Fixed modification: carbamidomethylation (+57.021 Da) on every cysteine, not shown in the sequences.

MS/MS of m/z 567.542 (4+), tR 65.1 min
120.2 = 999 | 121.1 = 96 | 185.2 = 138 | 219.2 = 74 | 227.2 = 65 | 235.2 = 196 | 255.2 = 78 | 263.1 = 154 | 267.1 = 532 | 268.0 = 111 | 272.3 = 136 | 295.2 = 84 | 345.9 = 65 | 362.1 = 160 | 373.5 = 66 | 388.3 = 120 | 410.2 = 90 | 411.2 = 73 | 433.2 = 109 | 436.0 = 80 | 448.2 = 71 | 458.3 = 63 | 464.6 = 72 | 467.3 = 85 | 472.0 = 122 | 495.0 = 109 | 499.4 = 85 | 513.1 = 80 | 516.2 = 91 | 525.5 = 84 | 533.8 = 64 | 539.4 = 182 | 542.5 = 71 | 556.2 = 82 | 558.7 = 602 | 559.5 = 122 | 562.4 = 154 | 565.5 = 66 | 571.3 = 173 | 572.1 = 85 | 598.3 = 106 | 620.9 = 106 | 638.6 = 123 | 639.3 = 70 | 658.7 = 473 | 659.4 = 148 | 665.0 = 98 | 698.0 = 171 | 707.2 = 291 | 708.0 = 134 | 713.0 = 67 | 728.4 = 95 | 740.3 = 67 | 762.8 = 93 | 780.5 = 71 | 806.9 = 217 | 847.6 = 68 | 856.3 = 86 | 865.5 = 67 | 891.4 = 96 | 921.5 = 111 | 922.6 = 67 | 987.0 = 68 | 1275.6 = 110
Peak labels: y6 728.4, y7 +H 865.5, y7 2+ 433.2, y9 2+ +AI 525.5, y11 +PE 1275.6, y11 2+ 638.6, y12 2+ +H 707.2, y12 3+ 472.0, y14 2+ +AQ 806.9, y15 2+ +V 856.3, y15 3+ 571.3, y17 2+ +DF 987.0, y17 3+ 658.7, b2 +FF 295.2, b3 +D 410.2, y12-H2O 2+ 698.0, b4-H2O 539.4, a2 267.1, F immonium 120.2
Sequence: FFDFVAQHPEAIHMVTHLK, 99%
Mods: none | Chemical formula: C107H155N27O26S | Calculated monoisotopic mass: 2266.1357 Da | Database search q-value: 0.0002 | Source protein: Catalase (katA, A0A1S1NVM4) | Measured neutral mass: 2266.139 Da | Stretches of unproven order: A6-Q7, P9-E10, A11-I12, M14-K19

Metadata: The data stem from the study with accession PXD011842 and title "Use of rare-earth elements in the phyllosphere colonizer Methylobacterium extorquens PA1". Material from Methylorubrum extorquens PA1 was analysed. Sample details: strain: PA1; material: bacterial cells; setting: in planta (Arabidopsis thaliana phyllosphere). Digest: trypsin. How were the spectra acquired? On Orbitrap Fusion, using HCD. Fragment masses are of low resolution, good to about 0.5 m/z.